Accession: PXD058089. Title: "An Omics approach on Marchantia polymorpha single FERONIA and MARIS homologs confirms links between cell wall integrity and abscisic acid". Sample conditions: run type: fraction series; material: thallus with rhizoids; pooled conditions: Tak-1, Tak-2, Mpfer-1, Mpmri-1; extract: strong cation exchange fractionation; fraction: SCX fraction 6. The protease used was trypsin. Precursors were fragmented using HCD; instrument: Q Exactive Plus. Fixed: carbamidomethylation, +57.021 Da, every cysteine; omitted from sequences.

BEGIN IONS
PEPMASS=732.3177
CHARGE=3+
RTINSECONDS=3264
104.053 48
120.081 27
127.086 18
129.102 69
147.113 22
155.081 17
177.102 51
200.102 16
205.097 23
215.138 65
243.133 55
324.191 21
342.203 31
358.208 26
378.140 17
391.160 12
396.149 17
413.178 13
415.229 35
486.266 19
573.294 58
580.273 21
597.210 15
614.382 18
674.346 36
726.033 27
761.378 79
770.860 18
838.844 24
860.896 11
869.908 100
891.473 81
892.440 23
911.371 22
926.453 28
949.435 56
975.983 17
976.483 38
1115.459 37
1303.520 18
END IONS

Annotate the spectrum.
y1 +K 147.113
y4 +PGG 358.208
y5 +G 415.229
y6 +A 486.266
y7 +S 573.294
y8 +T 674.346
y9 +S 761.378
y11 +GM 949.435
y18 2+ 838.844
b2 +GF 205.097
b4 +GE 391.160
b11 1115.459
b13 +MG 1303.520
y1-H2O 129.102
a2 177.102
internal PG-CO 127.086
internal PG 155.081
internal PPGDDD 597.210
Imm-M 104.053
Imm-F 120.081

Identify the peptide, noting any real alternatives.
GFGEKPPGDDDMGMSTSAGPGGK, 99%